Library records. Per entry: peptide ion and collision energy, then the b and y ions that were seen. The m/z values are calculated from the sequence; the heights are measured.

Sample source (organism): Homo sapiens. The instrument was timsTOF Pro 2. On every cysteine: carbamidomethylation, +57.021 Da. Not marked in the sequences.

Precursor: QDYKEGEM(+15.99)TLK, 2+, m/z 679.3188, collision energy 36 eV
260.197 100 y2
407.156 29 b3
508.280 28 y4
637.323 30 y5
694.344 56 y6
823.387 45 y7
850.358 11 b7
951.482 45 y8
1114.545 12 y9

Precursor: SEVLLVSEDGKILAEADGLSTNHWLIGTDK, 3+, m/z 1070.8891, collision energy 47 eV
316.150 84 b3
420.209 23 y4
429.234 23 b4
533.293 42 y5
542.318 49 b5
641.387 100 b6
969.515 79 y8
1027.531 65 y19^2
1083.558 61 y9
1242.124 33 y23^2
1285.640 12 y24^2
1335.174 22 y25^2

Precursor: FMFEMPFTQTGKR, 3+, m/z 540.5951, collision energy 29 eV
279.116 44 b2
419.233 36 y7^2
461.283 39 y4
467.759 49 y8^2
589.342 29 y5
690.389 100 y6
837.458 51 y7
934.510 45 y8
1065.551 10 y9
1194.594 41 y10

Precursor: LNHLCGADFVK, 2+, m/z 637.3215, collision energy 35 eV
365.193 100 b3
393.250 37 y3
478.277 34 b4
508.277 31 y4
579.314 67 y5
636.335 29 y6
638.308 16 b5
796.366 16 y7
881.393 19 b8
909.450 34 y8
1028.462 49 b9
1046.509 14 y9
1127.530 31 b10

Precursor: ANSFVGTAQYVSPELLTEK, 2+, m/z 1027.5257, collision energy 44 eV
377.203 62 y3
420.188 100 b4
603.371 29 y5
829.467 13 y7
916.499 13 y8
1015.567 16 y9
1039.484 31 b10
1178.630 34 y10
1306.689 53 y11
1377.726 29 y12

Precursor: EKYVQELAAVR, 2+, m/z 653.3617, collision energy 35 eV
345.224 34 y3
416.262 99 y4
421.208 66 b3
520.277 15 b4
529.346 89 y5
648.335 34 b5
658.388 95 y6
777.378 52 b6
786.447 84 y7
885.515 45 y8
1048.579 100 y9
1131.604 41 b10
1176.674 38 y10

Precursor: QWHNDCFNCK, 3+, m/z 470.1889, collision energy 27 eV
307.143 100 y2
421.156 25 b6^2
421.186 12 y3
566.247 30 b4
568.255 59 y4
841.305 26 b6

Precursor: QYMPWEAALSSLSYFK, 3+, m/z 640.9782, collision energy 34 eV
272.642 40 y4^2
292.129 33 b2
294.181 64 y2
423.170 61 b3
457.245 6 y3
520.222 61 b4
544.277 77 y4
657.361 73 y5
706.302 38 b5
744.393 57 y6
831.425 100 y7
835.344 13 b6
906.381 38 b7
944.509 35 y8
977.419 13 b8
1015.546 24 y9
1086.583 28 y10
1215.626 16 y11

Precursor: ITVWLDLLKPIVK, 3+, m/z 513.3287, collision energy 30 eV
456.318 100 y4
463.308 13 y8^2
519.850 33 y9^2
584.413 73 y5
612.889 15 y10^2
697.497 60 y6
810.581 59 y7
841.482 15 b7
925.608 32 y8
1038.692 83 y9

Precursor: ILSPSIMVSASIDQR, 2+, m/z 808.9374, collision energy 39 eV
175.119 100 y1
303.178 34 y2
314.207 13 b3
411.260 69 b4
418.204 60 y3
498.292 36 b5
531.289 79 y4
611.376 73 b6
618.321 57 y5
689.358 56 y6
742.417 79 b7
776.390 77 y7
875.458 30 y8
1006.499 82 y9
1119.583 58 y10
1206.615 16 y11
1303.667 62 y12
1390.699 39 y13

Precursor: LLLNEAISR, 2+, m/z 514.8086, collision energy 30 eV
227.175 100 b2
340.259 12 b3
375.235 31 y3
446.272 78 y4
575.315 23 y5
689.358 59 y6
802.442 60 y7
854.498 43 b8
915.526 23 y8

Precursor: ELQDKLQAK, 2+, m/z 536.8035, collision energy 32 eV
243.134 72 b2
459.293 100 y4
587.388 34 y5
702.414 81 y6
830.473 16 y7

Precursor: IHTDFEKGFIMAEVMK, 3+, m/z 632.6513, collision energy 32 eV
251.150 68 b2
278.153 37 y2
352.198 60 b3
411.217 68 y7^2
467.225 32 b4
506.264 33 y4
538.264 75 b9^2
577.301 34 y5
577.309 36 y10^2
614.293 10 b5
660.326 21 b11^2
708.342 100 y6
715.365 60 y12^2
743.336 45 b6
821.426 23 y7
823.402 17 y14^2
928.452 34 b8
968.494 23 y8
1025.516 28 y9
1153.611 33 y10
1282.653 75 y11
1319.645 24 b11